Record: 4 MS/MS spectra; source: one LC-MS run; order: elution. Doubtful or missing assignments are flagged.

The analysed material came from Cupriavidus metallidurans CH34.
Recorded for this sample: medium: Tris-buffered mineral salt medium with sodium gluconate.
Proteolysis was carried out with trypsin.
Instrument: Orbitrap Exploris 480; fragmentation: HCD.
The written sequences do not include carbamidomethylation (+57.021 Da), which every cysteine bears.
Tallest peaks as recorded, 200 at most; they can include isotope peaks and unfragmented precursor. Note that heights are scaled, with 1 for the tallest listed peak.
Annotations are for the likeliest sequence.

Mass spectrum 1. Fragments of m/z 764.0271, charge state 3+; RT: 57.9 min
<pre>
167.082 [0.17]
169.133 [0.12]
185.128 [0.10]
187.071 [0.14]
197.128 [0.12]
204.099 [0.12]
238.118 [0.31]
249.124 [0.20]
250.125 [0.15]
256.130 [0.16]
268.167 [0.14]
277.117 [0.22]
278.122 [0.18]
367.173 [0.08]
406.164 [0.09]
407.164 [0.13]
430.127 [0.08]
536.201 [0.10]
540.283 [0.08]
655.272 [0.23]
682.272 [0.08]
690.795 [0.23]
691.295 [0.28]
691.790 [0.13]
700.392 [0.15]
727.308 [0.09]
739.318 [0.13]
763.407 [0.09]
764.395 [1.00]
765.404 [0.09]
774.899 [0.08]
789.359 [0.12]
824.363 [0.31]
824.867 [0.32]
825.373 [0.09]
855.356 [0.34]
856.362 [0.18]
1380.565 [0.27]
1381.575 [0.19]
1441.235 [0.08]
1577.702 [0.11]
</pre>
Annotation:
  204.10 y(2) +AN
  727.31 b(6)
  855.36 b(7) +Q
  655.27 b(11)^2
  1380.57 b(12) +A
  690.80 b(12)^2
  739.32 b(13)^2 +P
  824.36 b(15)^2 +VA
  187.07 y(2)-NH3
  682.27 b(12)-NH3^2
  169.13 int PV-CO
  185.13 int AI
  197.13 int PV
  238.12 int APS-H2O
  256.13 int APS
  268.17 int APV
  691.30 b(12)^2 iso1
  824.87 b(15)^2 iso1
  825.37 b(15)^2 iso2
  856.36 b(7) iso1
  1381.58 b(12) iso1
Peptide: MSHSHFQPDNQAPVAPSAIAAN
Confidence in the match: 90%
Also possible: none in contention
PTMs: none; Calculated mass: 2289.0597 Da; Source protein: N-ethylmaleimide reductase, FMN-linked (nemA, Q1LFV6); Protein's organism: Cupriavidus metallidurans

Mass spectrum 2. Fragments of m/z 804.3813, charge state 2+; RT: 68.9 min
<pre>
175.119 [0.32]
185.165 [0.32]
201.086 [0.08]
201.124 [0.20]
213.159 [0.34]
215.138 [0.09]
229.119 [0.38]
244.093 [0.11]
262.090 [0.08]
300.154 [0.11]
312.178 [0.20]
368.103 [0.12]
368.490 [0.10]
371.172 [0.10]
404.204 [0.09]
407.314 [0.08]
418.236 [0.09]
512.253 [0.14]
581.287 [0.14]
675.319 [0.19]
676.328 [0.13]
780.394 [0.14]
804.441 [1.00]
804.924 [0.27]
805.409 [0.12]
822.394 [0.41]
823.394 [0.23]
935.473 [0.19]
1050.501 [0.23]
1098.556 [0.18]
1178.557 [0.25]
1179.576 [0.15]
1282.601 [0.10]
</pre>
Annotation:
  175.12 y(1) +R
  312.18 y(2) +H
  512.25 y(4) +AE
  675.32 y(5) +Y
  822.39 y(6) +F
  935.47 y(7) +I
  1050.50 y(8) +D
  1178.56 y(9) +Q
  229.12 b(2) +LD
  300.15 b(3) +A
  201.12 a(2)
  201.09 int AE
  244.09 int QD
  676.33 y(5) iso1
  823.39 y(6) iso1
Peptide: LDAEQDIFYAEHR isolated at M+1
Confidence in the match: 99%
Also possible: none in contention
PTMs: none; Calculated mass: 1605.7423 Da; Source protein: Polyphosphate kinase-2-related domain-containing protein (Rmet_0152, Q1LS38); Protein's organism: Cupriavidus metallidurans

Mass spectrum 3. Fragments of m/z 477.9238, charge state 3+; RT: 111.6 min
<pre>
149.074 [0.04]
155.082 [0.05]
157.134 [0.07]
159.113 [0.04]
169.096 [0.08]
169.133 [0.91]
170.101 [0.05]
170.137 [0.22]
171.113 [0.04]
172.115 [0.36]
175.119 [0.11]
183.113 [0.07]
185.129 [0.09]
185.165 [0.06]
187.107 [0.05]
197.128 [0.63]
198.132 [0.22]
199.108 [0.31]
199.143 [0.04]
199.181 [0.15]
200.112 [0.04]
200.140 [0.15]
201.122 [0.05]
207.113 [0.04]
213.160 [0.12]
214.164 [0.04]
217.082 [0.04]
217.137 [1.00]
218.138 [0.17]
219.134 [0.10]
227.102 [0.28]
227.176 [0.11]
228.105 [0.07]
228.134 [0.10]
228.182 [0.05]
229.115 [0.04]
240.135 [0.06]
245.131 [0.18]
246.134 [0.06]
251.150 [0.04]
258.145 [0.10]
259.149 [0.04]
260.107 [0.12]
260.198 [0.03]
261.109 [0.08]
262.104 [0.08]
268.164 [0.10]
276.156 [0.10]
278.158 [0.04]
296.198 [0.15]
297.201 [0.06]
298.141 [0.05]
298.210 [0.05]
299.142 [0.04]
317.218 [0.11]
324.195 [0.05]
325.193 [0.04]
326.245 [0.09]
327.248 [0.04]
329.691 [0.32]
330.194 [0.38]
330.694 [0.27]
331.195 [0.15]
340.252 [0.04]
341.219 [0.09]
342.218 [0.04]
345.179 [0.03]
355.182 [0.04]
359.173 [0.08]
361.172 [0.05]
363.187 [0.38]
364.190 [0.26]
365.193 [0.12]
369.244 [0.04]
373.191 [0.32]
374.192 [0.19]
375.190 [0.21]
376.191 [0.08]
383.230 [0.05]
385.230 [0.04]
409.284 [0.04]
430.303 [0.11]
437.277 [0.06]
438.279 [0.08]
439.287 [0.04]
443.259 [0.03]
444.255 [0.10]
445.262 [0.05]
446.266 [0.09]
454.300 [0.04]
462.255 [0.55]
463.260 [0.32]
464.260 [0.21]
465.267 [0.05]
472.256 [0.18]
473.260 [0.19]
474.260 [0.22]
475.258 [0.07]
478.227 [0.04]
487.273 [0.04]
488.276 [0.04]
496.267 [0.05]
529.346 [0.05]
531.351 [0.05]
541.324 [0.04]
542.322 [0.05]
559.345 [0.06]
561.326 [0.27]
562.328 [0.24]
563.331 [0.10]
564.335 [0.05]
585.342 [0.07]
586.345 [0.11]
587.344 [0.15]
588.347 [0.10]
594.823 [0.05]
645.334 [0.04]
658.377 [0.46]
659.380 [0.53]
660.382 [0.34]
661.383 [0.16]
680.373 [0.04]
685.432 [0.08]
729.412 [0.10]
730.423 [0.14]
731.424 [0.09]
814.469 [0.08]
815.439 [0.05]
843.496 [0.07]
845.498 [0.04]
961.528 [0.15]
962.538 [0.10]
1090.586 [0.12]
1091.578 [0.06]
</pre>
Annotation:
  260.20 y(2) +LK
  317.22 y(3) +G
  159.11 y(3)^2
  430.30 y(4) +L
  531.35 y(5) +T
  685.43 y(7) +T(-h2o)A
  814.47 y(8) +E
  961.53 y(9) +F
  1090.59 y(10) +E
  245.13 b(2) +ML
  217.14 a(2)
  472.26 precursor-NH3^3
  218.14 a(2) iso1
  246.13 b(2) iso1
  962.54 y(9) iso1
Peptide: MLPEFET(-h2o)ATLGLK
Confidence in the match: 60%
Also possible: MLPEFE(-h2o)TATLGLK, 5%
Same sequence; the site is what is uncertain.

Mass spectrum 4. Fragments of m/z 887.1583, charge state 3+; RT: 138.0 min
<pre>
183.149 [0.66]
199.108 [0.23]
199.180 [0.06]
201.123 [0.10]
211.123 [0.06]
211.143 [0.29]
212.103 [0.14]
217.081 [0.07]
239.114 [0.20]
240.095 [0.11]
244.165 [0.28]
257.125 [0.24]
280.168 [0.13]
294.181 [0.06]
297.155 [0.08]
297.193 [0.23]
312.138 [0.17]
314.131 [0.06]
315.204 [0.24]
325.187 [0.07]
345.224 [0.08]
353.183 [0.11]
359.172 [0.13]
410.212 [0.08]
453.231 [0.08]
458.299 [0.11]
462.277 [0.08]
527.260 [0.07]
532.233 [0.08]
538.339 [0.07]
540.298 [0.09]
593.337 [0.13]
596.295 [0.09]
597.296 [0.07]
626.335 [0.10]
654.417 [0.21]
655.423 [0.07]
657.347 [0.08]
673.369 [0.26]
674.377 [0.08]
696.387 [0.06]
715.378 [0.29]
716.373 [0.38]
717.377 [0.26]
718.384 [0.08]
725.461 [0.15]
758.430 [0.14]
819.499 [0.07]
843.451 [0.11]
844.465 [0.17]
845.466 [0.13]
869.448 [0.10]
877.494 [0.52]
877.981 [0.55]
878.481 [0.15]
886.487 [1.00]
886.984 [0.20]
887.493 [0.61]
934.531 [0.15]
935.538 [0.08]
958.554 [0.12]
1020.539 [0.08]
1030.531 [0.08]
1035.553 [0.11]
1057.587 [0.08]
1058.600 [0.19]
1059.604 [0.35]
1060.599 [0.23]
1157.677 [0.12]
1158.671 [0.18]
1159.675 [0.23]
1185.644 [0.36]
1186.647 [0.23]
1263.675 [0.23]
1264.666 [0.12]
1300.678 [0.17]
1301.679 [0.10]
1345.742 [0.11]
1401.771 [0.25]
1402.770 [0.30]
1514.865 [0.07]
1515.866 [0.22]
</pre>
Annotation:
  244.17 y(2) +PK
  458.30 y(4) +TL
  654.42 y(6) +PV
  725.46 y(7) +A
  1185.64 y(11)
  593.34 y(11)^2
  1300.68 y(12) +D
  211.14 b(2) +PL
  183.15 a(2)
  297.16 int PAQ
  297.19 int PAK
  626.34 int PTMPAK
  655.42 y(6) iso1
  1186.65 y(11) iso1
  1301.68 y(12) iso1
Peptide: PLPTMPAKPAQLLDPSEFAPVTLPK isolated at M+1
Confidence in the match: 80%
Also possible: none in contention